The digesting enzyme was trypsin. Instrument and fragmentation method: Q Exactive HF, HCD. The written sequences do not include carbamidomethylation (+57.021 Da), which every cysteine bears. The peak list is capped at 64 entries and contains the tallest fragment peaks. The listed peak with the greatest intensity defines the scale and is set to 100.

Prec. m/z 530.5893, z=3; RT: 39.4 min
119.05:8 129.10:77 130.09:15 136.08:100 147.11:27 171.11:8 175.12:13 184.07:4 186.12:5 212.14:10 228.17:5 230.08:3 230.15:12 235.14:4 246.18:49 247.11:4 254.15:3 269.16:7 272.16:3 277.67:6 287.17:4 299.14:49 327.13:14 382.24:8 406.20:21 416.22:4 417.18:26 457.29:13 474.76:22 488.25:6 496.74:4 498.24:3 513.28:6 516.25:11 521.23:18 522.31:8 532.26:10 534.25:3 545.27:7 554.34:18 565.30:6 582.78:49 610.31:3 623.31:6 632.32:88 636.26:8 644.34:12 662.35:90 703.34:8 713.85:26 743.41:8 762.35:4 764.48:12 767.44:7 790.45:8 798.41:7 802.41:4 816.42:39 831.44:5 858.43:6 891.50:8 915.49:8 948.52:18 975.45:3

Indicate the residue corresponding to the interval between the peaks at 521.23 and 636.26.
A difference of 115.03 is observed; it matches aspartate (D), residue mass 115.03.

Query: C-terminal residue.
Arginine, symbol R.

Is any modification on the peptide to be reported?
Negative.

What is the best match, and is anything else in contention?
  YYVTATVRDDGSSR (0.99)

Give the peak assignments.
136.08 [imm Y]; 175.12 [y1]; 299.14 [a2]; 327.13 [b2]; 406.20 [y4]; 496.74 [y9(2+)]; 521.23 [y5]; 532.26 [y10(2+)]; 582.78 [y11(2+)]; 623.31 [y12-H2O(2+)]; 632.32 [y12(2+)]; 636.26 [y6]; 713.85 [y13(2+)]; 975.45 [y9-NH3]
Likely co-fragmented peptide: IGTKPGFDVK, charge 2, m/z 531.30; its peaks: 147.11 [y1]; 171.11 [b2]; 246.18 [y2]; 272.16 [b3]; 565.30 [y5]; 662.35 [y6]; 790.45 [y7]; 816.42 [b8]; 891.50 [y8]; 915.49 [b9]; 948.52 [y9]